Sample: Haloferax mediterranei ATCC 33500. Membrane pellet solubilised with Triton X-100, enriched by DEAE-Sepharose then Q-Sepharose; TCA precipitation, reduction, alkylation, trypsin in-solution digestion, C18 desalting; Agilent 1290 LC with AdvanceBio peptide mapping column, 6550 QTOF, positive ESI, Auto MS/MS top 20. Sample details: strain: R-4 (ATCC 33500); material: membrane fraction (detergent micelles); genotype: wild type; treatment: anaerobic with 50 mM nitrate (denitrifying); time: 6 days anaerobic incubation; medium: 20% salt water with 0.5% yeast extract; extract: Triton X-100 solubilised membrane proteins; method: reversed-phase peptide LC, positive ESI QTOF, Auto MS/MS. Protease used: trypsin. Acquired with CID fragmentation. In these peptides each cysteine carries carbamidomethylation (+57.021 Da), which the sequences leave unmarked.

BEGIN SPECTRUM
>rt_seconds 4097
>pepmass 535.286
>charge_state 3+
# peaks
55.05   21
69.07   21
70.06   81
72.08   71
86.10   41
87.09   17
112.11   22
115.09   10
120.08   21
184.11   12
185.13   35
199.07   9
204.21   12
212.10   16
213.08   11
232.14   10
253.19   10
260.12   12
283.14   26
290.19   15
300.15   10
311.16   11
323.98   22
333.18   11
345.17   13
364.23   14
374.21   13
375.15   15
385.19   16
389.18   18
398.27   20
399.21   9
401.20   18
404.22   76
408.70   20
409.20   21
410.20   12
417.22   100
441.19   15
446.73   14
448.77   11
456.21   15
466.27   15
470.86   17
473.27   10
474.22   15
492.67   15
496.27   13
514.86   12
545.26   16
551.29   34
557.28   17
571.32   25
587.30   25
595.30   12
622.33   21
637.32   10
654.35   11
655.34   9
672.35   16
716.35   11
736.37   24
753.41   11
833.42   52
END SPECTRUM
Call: IAIADTSVPNAFATGR, confident, 99%
PTMs: none
Matched intensity: 54%
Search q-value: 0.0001
Protein's organism: Haloferax mediterranei
Measured neutral mass: 1602.836 Da
Peak assignments:
417.22	y8²⁺
70.06	Imm-P
404.22	y4
72.08	Imm-V
833.42	y8
86.10	Imm-L/I
185.13	b2
551.29	y5
283.14	int. PNA
736.37	y7
622.33	y6
120.08	Imm-F
408.70	y8-NH3²⁺
401.20	int. IADT
212.10	int. PN
672.35	b7
466.27	b5-H2O
753.41	b8-H2O
654.35	b7-H2O
333.18	y3
232.14	y2
300.15	int. IAD